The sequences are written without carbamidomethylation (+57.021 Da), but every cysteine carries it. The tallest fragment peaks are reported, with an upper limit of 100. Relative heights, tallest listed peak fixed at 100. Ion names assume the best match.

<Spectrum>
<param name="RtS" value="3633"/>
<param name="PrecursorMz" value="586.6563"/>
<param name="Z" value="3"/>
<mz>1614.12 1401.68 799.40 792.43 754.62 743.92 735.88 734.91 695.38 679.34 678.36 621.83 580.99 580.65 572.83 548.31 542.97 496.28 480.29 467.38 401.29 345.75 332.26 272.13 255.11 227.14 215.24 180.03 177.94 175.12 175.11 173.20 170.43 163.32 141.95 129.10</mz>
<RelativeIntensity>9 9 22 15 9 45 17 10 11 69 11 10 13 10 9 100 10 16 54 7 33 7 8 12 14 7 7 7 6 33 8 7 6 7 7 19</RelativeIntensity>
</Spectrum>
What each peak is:
y1	175.12
y3	401.29
y8^2+	480.29
y12^2+	695.38
y13^2+	743.92
y13^3+	496.28
y14^3+	548.31
b2	272.13
b7	799.40
b11^2+	621.83
b12^2+	679.34
b13^2+	735.88
b14^2+	792.43
y13-H2O^2+	734.91
b2-NH3	255.11
precursor-H2O^3+	580.65
precursor-NH3^3+	580.99
Rank 1: DRPTLSESRTVDILR, probability 99%
Mods: none; Monoisotopic mass: 1756.9432 Da; Precursor mass error: +2.2 ppm; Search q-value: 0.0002; Protein: Rapamycin-insensitive companion of mTOR (LOC113494981, A0A7E5VM20); Protein positions: 1259-1273; Precursor neutral mass: 1756.947 Da; Residues the ladder does not order: T4-E7, S8-V11

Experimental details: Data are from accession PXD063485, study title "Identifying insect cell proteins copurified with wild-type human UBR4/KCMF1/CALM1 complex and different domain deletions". Biological source: Trichoplusia ni. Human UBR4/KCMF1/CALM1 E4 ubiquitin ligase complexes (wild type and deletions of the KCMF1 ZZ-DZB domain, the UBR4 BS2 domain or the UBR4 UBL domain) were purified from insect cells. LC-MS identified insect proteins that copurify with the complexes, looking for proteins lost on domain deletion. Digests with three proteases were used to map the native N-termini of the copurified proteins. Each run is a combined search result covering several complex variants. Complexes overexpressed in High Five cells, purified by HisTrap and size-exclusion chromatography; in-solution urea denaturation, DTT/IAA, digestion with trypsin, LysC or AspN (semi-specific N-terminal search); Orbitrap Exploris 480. The sample: strain: High Five cells; material: purified recombinant human UBR4/KCMF1/CALM1 complex with copurified insect proteins; extract: HisTrap affinity and size-exclusion purification. Protein digestion was performed with Asp-N. Run on Orbitrap Exploris 480, fragmented with HCD.